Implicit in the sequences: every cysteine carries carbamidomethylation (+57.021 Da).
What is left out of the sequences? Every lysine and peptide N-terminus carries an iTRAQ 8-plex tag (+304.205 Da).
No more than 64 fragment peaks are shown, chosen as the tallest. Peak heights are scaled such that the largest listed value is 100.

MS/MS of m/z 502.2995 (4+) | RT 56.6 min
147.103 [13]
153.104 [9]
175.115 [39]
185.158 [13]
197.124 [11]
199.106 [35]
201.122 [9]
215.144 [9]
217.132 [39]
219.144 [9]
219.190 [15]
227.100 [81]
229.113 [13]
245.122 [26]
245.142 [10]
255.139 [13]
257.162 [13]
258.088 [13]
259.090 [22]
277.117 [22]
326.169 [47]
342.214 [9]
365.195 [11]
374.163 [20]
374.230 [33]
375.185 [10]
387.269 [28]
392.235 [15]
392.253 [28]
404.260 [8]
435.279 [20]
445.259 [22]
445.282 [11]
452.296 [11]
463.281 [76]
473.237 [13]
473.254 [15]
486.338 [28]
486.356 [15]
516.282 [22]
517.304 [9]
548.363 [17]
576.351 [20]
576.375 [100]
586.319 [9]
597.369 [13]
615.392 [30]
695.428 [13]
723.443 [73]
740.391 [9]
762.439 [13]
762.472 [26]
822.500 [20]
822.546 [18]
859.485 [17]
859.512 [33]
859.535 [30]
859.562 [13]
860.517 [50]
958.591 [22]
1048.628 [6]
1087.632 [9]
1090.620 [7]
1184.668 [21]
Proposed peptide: SALFVPEVPFEVLVR
ID confidence: 99%
Modified residues: only the fixed ones; Elemental formula: C89[13C]7H152N21[15N]O24; Calculated mass: 2005.1555 Da; Matched intensity: 39%; Backbone bonds with an ion: 10 of 14; Observed mass: 2005.169 Da
Ion assignments:
147.103 [13] = ?
153.104 [9] = ?
175.115 [39] = ?
185.158 [13] = ?
197.124 [11] = ?
199.106 [35] = ?
201.122 [9] = ?
215.144 [9] = ?
217.132 [39] = ?
219.144 [9] = ?
219.190 [15] = ?
227.100 [81] = ?
229.113 [13] = ?
245.122 [26] = ?
245.142 [10] = ?
255.139 [13] = ?
257.162 [13] = y2-NH3
258.088 [13] = ?
259.090 [22] = ?
277.117 [22] = ?
326.169 [47] = int VPE
342.214 [9] = ?
365.195 [11] = ?
374.163 [20] = ?
374.230 [33] = ?
375.185 [10] = ?
387.269 [28] = y3
392.235 [15] = ?
392.253 [28] = ?
404.260 [8] = ?
435.279 [20] = a2
445.259 [22] = ?
445.282 [11] = ?
452.296 [11] = ?
463.281 [76] = b2
473.237 [13] = int FVPE
473.254 [15] = ?
486.338 [28] = y4
486.356 [15] = ?
516.282 [22] = ?
517.304 [9] = ?
548.363 [17] = a3
576.351 [20] = ?
576.375 [100] = b3
586.319 [9] = ?
597.369 [13] = y5-H2O
615.392 [30] = y5
695.428 [13] = ?
723.443 [73] = b4
740.391 [9] = ?
762.439 [13] = y6
762.472 [26] = ?
822.500 [20] = b5
822.546 [18] = ?
859.485 [17] = ?
859.512 [33] = y7
859.535 [30] = ?
859.562 [13] = ?
860.517 [50] = ?
958.591 [22] = ?
1048.628 [6] = ?
1087.632 [9] = y9
1090.620 [7] = ?
1184.668 [21] = y10

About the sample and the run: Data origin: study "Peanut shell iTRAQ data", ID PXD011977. The sample was prepared from Arachis hypogaea. Sample conditions: run type: fraction series; material: shell; extract: high-pH reversed-phase peptide fraction; itraq channels: mixed treatment conditions. The proteins were cleaved with trypsin. MS instrument: TripleTOF 5600.